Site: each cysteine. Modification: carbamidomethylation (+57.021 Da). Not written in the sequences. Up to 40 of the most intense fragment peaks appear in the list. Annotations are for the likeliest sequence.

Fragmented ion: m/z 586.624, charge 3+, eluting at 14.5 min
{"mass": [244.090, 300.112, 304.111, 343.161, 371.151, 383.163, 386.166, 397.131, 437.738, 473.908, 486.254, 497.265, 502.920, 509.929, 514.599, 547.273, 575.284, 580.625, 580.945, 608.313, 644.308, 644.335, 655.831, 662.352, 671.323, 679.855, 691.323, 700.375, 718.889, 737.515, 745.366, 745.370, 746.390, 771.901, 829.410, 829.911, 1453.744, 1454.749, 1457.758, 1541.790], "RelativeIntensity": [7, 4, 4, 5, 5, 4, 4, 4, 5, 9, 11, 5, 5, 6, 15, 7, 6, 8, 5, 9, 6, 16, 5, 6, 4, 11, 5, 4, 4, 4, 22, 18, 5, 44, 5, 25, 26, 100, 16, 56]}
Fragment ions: 745.37 = y7 | 608.31 = y11(2+) | 1454.75 = y14 | 1541.79 = y15 | 514.60 = y15(3+) | 304.11 = b3 | 691.32 = b14(2+) | 383.16 = b4-18 | 580.63 = prec-18(3+) | 580.95 = prec-17(3+) | 244.09 = int EN | 343.16 = int ENV | 386.17 = int AAEN
Suggested sequence: TDSPAAENVKPAAEETK
Assignment confidence: 0.90
Mods: none
Chemical formula: C73H120N20O30
Calculated monoisotopic mass: 1756.8479 Da
Cleavages seen: 5 of 16
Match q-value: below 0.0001
Source protein: Uncharacterized protein (SAMN05444388_102164, A0A1M5ILU5)
Protein positions: 13-29
Taxon: Flavobacterium johnsoniae
Measured neutral mass: 1756.850 Da
Residues the ladder does not order: T1-D2, P4-A6, E7-K10, P11-E14, E15-K17

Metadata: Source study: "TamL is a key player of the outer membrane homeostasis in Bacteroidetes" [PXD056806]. The material is from Flavobacterium johnsoniae. The sample: medium: CYE medium. Protein digestion was performed with trypsin. For these measurements the instrument was timsTOF Pro.